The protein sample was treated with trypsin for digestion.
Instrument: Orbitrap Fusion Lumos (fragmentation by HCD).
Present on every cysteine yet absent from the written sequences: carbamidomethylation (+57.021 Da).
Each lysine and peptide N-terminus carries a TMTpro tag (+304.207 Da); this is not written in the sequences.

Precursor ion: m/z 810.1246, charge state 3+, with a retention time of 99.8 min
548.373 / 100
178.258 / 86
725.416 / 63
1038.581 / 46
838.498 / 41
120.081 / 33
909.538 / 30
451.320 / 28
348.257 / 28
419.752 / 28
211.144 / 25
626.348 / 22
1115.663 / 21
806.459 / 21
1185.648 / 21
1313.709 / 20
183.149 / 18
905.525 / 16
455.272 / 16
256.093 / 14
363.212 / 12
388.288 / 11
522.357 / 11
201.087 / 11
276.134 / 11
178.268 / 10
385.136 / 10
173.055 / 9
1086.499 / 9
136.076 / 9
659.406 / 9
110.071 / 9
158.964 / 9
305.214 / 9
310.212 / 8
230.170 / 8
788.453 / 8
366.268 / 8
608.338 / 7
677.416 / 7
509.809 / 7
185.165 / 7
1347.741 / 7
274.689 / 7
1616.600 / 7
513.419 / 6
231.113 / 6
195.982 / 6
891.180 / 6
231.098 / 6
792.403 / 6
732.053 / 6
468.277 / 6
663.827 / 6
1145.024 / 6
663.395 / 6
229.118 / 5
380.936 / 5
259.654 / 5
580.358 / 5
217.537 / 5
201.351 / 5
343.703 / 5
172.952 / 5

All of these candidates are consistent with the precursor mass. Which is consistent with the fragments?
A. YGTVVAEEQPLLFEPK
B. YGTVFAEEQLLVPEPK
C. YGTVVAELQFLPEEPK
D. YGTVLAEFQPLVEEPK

D - YGTVLAEFQPLVEEPK. Matched b and y fragment ions: 7 for A, 7 for B, 8 for C and 16 for D.

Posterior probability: 99%
Peak labels: y(1) 451.320, y(2) 548.373, y(2)++ 274.689, y(3) 677.416, y(4) 806.459, y(5) 905.525, y(6)++ 509.809, y(7) 1115.663, b(1) 468.277, b(3) 626.348, b(4) 725.416, b(5) 838.498, b(6) 909.538, b(7) 1038.581, b(8) 1185.648, b(9) 1313.709, y(3)-H2O 659.406, y(4)-H2O 788.453, b(3)-H2O 608.338, internal PL-CO 183.149, internal AE 201.087, internal PL 211.144, internal VE 229.118, internal FQ 276.134, internal PLV 310.212, F immonium 120.081, Y immonium 136.076, cleaved tag 305.214